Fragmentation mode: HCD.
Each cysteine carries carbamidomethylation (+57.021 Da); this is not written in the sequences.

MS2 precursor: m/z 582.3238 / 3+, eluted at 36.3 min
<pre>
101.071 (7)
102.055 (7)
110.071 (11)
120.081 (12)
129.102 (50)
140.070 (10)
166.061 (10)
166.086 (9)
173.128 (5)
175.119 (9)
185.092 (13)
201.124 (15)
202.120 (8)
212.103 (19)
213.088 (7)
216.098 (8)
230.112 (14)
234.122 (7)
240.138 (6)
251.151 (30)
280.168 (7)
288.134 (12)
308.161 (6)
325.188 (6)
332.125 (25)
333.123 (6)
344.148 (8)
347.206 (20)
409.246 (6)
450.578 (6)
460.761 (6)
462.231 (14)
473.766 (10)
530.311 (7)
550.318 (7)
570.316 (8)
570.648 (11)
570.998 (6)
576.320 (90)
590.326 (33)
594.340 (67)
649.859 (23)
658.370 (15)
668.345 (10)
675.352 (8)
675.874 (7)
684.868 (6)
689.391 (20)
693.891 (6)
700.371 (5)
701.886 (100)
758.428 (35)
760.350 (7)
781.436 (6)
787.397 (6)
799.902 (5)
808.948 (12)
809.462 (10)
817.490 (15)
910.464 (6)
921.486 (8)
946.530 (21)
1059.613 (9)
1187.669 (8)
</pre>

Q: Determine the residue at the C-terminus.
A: Residue: arginine (R).

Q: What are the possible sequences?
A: QTISQGAIEKVKDATR (near certain)

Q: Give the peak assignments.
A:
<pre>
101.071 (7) a1
102.055 (7) imm E
110.071 (11) n/a
120.081 (12) n/a
129.102 (50) n/a
140.070 (10) n/a
166.061 (10) n/a
166.086 (9) n/a
173.128 (5) IS-CO internal
175.119 (9) y1
185.092 (13) n/a
201.124 (15) IS internal
202.120 (8) a2
212.103 (19) b2-H2O
213.088 (7) b2-NH3
216.098 (8) SQ internal
230.112 (14) b2
234.122 (7) n/a
240.138 (6) n/a
251.151 (30) n/a
280.168 (7) n/a
288.134 (12) n/a
308.161 (6) n/a
325.188 (6) b3-H2O
332.125 (25) n/a
333.123 (6) n/a
344.148 (8) n/a
347.206 (20) y3
409.246 (6) y7++
450.578 (6) n/a
460.761 (6) n/a
462.231 (14) y4
473.766 (10) y8++
530.311 (7) y9++
550.318 (7) n/a
570.316 (8) n/a
570.648 (11) n/a
570.998 (6) n/a
576.320 (90) precursor-H2O+++
590.326 (33) y5
594.340 (67) y11++
649.859 (23) y12-NH3++
658.370 (15) y12++
668.345 (10) b7-H2O
675.352 (8) n/a
675.874 (7) n/a
684.868 (6) n/a
689.391 (20) y6
693.891 (6) n/a
700.371 (5) n/a
701.886 (100) y13++
758.428 (35) y14++
760.350 (7) n/a
781.436 (6) n/a
787.397 (6) n/a
799.902 (5) n/a
808.948 (12) y15++
809.462 (10) n/a
817.490 (15) y7
910.464 (6) b9-H2O
921.486 (8) n/a
946.530 (21) y8
1059.613 (9) y9
1187.669 (8) y11
</pre>

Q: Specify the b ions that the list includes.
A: b2.